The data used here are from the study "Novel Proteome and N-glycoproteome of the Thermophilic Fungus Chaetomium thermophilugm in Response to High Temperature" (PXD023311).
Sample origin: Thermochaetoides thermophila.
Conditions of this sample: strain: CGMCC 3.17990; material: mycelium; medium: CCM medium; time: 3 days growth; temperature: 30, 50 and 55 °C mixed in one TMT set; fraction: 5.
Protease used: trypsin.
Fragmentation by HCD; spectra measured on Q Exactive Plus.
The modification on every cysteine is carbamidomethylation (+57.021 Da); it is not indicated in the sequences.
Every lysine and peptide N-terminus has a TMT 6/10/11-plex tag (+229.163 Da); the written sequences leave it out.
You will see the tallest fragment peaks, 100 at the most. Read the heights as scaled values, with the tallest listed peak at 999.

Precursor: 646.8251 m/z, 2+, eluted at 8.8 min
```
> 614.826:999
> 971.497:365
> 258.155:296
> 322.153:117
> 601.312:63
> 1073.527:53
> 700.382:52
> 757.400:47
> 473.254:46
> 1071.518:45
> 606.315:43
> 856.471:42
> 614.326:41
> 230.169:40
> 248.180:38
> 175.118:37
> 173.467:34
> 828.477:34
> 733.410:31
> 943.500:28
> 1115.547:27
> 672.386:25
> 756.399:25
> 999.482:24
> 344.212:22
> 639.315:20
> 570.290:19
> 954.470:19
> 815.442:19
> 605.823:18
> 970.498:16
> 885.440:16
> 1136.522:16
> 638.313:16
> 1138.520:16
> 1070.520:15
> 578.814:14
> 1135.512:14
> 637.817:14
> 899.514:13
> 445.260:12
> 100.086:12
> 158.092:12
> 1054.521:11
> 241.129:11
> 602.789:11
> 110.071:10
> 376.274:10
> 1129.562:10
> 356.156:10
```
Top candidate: NEQVGVDM(ox)R [confident, 99%]
Mods: oxidation on M8
Intensity explained: 79%
Backbone bonds with an ion: 8 of 8
Organism: Chaetomium thermophilum
Ion assignments:
175.118: y(1)
322.153: y(2)
344.212: b(1)
473.254: b(2)
601.312: b(3)
700.382: b(4)
757.400: b(5)
856.471: b(6)
971.497: b(7)
158.092: y(1)-NH3
258.155: y(2)-CH4SO
756.399: y(7)-CH4SO
885.440: y(8)-CH4SO
954.470: b(7)-NH3
445.260: a(2)
672.386: a(4)
828.477: a(6)
943.500: a(7)
614.826: precursor-CH4SO 2+
637.817: precursor-H2O 2+
638.313: precursor-NH3 2+
230.169: cleaved tag